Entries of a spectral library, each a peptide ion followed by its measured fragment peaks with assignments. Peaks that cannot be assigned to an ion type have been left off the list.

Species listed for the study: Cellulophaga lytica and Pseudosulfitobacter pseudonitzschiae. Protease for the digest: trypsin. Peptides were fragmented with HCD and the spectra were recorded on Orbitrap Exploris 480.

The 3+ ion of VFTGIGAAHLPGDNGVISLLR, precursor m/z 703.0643
110.0715 | 8.3 Imm-H
120.0809 | 34.9 Imm-F
175.1195 | 4.8 y1
219.1493 | 45.5 a2
247.1444 | 21.7 b2
251.1507 | 4.3 internal HL
337.1619 | 6.4 internal GAAH
348.1929 | 5.4 b3
387.2021 | 4.1 b4-H2O
405.2150 | 4.5 b4
418.7261 | 4.5 b9-H2O++
488.3187 | 8.6 y4
570.8230 | 12.7 y11++
601.4067 | 21.3 y5
695.8937 | 5.6 y13++
795.4435 | 17.3 y16++
851.9833 | 5.3 y17++
871.5335 | 10.8 y8
880.4990 | 14.3 y18++
922.5165 | 8.0 y19-NH3++
931.0197 | 38.5 y19++
1004.5561 | 9.1 y20++
1043.5770 | 6.6 y10
1140.6382 | 100.0 y11
1253.7151 | 14.2 y12
1390.7781 | 4.8 y13
Confidence: 0.99

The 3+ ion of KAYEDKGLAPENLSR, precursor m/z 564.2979
136.0757 | 8.4 Imm-Y
175.1191 | 8.1 y1
358.1908 | 47.5 y6++
393.7096 | 5.8 y7++
489.2778 | 18.3 y4
558.6215 | 12.1 p-NH3+++
607.2739 | 6.6 b5
618.3206 | 16.1 y5
715.3740 | 100.0 y6
735.3701 | 6.9 b6
746.3773 | 18.8 y13++
781.8948 | 20.2 y14++
786.4123 | 26.7 y7
899.4916 | 6.4 y8
956.5189 | 19.5 y9
976.5117 | 12.8 b9
Confidence: 0.99

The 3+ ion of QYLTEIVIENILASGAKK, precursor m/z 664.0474
102.0550 | 12.8 Imm-E
129.1023 | 15.8 y1-H2O
215.1393 | 14.0 internal LT
231.0976 | 23.6 internal TE
243.1344 | 15.7 internal EI
264.1347 | 30.8 a2
292.1294 | 11.9 b2
344.1823 | 28.5 internal LTE
357.1770 | 13.6 internal IEN
388.1854 | 12.3 b3-NH3
443.2506 | 15.4 internal TEIV
489.2365 | 17.1 b4-NH3
490.3015 | 28.6 y5
561.3360 | 60.3 y6
572.3450 | 17.7 y11++
617.2935 | 25.2 b5-H2O
621.8757 | 24.1 y12++
658.0453 | 13.0 p-H2O+++
674.4204 | 100.0 y7
678.4157 | 21.9 y13++
730.3781 | 40.1 b6-H2O
742.9380 | 18.8 y14++
748.3863 | 17.1 b6
787.5051 | 22.2 y8
793.4627 | 28.9 y15++
829.4470 | 46.7 b7-H2O
847.4576 | 16.0 b7
901.5488 | 48.1 y9
942.5280 | 13.2 b8-H2O
1013.5663 | 12.4 y10-NH3
1030.5897 | 65.3 y10
1143.6738 | 51.6 y11
1185.6208 | 13.1 b10-H2O
1242.7388 | 24.7 y12
Confidence: 0.99

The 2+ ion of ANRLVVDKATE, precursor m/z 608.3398
148.0606 | 20.6 y1
249.1106 | 38.0 y2
475.2831 | 96.3 b9-H2O++
484.2881 | 95.3 b9++
525.8089 | 29.0 b10-H2O++
534.8133 | 56.2 b10++
554.3417 | 33.9 b5
599.3328 | 76.2 p-H2O++
653.4088 | 65.9 b6
768.4384 | 100.0 b7
896.5327 | 59.7 b8
967.5685 | 39.0 b9
Confidence: 0.99